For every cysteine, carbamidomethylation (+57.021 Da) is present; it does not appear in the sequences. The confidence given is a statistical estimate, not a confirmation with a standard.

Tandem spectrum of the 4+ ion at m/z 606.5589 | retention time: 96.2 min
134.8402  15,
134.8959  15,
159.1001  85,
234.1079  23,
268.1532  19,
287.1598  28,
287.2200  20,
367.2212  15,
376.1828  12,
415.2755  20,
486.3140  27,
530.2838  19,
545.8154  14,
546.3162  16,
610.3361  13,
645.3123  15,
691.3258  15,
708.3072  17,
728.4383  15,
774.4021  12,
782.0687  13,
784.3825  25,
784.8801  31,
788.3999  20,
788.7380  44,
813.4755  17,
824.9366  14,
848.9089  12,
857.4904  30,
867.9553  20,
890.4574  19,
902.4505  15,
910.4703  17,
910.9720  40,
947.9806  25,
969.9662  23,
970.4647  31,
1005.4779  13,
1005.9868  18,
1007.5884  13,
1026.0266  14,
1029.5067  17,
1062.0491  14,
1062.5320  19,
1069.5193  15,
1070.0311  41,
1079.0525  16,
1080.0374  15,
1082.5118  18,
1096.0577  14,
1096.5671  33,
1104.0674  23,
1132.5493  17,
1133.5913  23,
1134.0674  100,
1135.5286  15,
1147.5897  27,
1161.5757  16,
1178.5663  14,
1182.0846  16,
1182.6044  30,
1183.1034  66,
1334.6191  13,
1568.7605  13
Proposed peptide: SEDSGIGLSASSPELSEHLRVPR (low)
Observed mass: 2422.206 Da
Fragment ions:
159.1001: z1
234.1079: c2
545.8154: z9(2+)
546.3162: z9(2+) M+1
610.3361: z10(2+)
824.9366: z15(2+)
1096.0577: z21(2+)
1096.5671: z21(2+) M+1
1133.5913: c22(2+)
1334.6191: c14

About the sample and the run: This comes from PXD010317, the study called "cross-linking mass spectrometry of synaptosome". The sample was sourced from Mus musculus. The sample: run type: fraction series; strain: C57BL/6; material: hippocampus; extract: synaptosome fraction; treatment: DSSO cross-linking; fraction: SCX fraction 17. Digestion of the proteins employed trypsin. MS/MS on LTQ Orbitrap Elite, fragmentation by ETD.